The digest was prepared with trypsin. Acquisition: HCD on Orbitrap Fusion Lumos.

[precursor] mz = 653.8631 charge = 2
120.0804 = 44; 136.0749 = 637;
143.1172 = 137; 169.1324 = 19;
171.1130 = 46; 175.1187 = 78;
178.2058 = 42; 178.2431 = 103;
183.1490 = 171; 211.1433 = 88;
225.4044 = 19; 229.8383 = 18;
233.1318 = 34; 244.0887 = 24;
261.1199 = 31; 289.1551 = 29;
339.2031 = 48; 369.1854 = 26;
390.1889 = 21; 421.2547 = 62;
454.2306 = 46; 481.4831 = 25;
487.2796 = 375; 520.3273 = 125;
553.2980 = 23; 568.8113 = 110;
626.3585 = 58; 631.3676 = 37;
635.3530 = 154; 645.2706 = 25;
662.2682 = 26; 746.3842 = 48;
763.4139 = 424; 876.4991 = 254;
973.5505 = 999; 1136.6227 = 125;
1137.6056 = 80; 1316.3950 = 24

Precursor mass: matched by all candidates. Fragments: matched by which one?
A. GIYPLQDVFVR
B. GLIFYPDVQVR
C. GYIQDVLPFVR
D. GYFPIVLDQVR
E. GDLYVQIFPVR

A, i.e. GIYPLQDVFVR. Per candidate, the matched b and y ions number 11 for A, 4 for B, 4 for C, 1 for D and 1 for E.

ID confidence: very strong
Ion assignments: imm. F = 120.0804, imm. Y = 136.0749, a2 = 143.1172, b2 = 171.1130, y1 = 175.1187, internal-PL-CO = 183.1490, internal-PL = 211.1433, internal-PLQ = 339.2031, y3 = 421.2547, internal-PLQD = 454.2306, y8++ = 487.2796, y4 = 520.3273, internal-PLQDV = 553.2980, y9++ = 568.8113, y5 = 635.3530, y6-NH3 = 746.3842, y6 = 763.4139, y7 = 876.4991, y8 = 973.5505, y9 = 1136.6227